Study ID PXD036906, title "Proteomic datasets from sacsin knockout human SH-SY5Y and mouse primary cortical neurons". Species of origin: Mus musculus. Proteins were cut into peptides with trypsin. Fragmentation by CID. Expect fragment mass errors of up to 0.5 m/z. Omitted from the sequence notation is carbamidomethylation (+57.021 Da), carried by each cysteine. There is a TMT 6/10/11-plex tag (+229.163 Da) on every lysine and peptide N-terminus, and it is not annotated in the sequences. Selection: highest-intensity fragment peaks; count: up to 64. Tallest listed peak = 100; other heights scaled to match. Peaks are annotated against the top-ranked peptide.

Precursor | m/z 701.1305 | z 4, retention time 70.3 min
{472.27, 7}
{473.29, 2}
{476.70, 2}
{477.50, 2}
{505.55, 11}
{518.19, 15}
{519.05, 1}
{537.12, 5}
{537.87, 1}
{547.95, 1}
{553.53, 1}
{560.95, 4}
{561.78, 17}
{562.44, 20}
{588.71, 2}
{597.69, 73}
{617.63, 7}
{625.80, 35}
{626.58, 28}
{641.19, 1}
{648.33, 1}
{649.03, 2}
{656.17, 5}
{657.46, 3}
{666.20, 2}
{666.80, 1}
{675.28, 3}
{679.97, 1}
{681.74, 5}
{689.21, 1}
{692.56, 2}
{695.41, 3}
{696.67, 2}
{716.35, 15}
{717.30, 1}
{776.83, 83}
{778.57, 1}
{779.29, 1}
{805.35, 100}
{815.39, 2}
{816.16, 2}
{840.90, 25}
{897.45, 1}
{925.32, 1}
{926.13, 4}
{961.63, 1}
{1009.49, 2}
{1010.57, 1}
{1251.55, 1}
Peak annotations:
472.27 b2
473.29 b2 isotope
505.55 y10 2+ or b8 2+
518.19 y16 3+
537.12 y17 3+
560.95 y18 3+
561.78 b9 2+
617.63 y20 3+
625.80 b11 2+
656.17 b4
716.35 y23 3+
776.83 y16 2+
805.35 y17 2+
840.90 y18 2+
Peptide candidates:
* NQPSPQAGLAGPGPAGYGAARPTIPAR: 0.90
Monoisotopic mass: 2800.4935 Da; Bonds covered: 6 of 26; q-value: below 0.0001; Protein: Synaptojanin-1 (Synj1, Q8CHC4); Residues: 1172-1198; Precursor neutral mass: 2800.493 Da